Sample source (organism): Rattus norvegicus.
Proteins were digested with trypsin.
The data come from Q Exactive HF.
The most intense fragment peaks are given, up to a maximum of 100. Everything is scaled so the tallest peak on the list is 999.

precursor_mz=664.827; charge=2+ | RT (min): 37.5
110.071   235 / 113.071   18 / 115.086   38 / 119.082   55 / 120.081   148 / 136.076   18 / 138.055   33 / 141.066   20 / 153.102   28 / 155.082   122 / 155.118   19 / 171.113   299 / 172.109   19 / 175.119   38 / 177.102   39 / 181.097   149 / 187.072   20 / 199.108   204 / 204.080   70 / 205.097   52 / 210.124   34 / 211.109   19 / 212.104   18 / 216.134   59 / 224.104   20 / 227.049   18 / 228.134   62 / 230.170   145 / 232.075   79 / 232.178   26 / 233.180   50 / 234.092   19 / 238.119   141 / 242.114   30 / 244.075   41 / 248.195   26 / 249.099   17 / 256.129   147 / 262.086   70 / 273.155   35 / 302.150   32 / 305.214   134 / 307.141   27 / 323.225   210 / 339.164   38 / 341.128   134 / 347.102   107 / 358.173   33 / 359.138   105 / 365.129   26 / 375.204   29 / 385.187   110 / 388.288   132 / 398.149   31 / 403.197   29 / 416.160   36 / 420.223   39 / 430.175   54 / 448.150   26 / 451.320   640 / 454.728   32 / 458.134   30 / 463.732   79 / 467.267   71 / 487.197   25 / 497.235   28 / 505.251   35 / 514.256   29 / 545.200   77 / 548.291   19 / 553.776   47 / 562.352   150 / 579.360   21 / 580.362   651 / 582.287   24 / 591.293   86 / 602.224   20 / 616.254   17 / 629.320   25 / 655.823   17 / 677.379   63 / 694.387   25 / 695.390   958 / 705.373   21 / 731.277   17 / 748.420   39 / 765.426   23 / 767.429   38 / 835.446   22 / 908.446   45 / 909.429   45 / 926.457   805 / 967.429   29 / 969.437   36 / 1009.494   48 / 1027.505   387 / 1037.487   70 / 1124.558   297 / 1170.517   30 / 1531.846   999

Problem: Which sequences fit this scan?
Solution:
#1 FGPTC(+57.02)ADEK(+304.21), probability 99%

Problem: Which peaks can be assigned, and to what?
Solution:
695.390 y3
926.457 y5
580.362 y2
451.320 y1
1027.505 y6
171.113 internal PT-CO
1124.558 y7
199.108 internal PT
562.352 y2-H2O
181.097 internal PT-H2O
120.081 imm F
256.129 internal GPT
238.119 internal GPT-H2O
341.128 internal PTC(+57.02)-H2O
305.214 intact tag
155.082 internal GP
385.187 b4-H2O
347.102 internal C(+57.02)AD
359.138 internal PTC(+57.02)
591.293 y8++
232.075 internal C(+57.02)A
463.732 y5++
545.200 internal PTC(+57.02)AD
262.086 internal TC(+57.02)
204.080 internal C(+57.02)A-CO
677.379 y3-H2O
430.175 internal PTC(+57.02)A
205.097 b2
1009.494 y6-H2O
553.776 y7-H2O++
908.446 y5-H2O
909.429 y5-NH3
244.075 internal TC(+57.02)-H2O
177.102 a2
748.420 y4-H2O
416.160 internal GPTC(+57.02)
505.251 y6-H2O++
302.150 b3
454.728 y5-H2O++
403.197 b4
514.256 y6++
375.204 y4-NH3++
448.150 internal TC(+57.02)AD
582.287 y8-H2O++
187.072 internal AD
234.092 internal TC(+57.02)-CO
655.823 parent-H2O++
616.254 b6-H2O
731.277 b7-H2O

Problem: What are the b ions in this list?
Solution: b2, b3 and b4.

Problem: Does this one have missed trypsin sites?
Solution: The peptide contains none.

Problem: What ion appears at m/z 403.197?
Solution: The signal at m/z 403.197 is annotated b4: the first 4 residues (FGPT), charge 1+.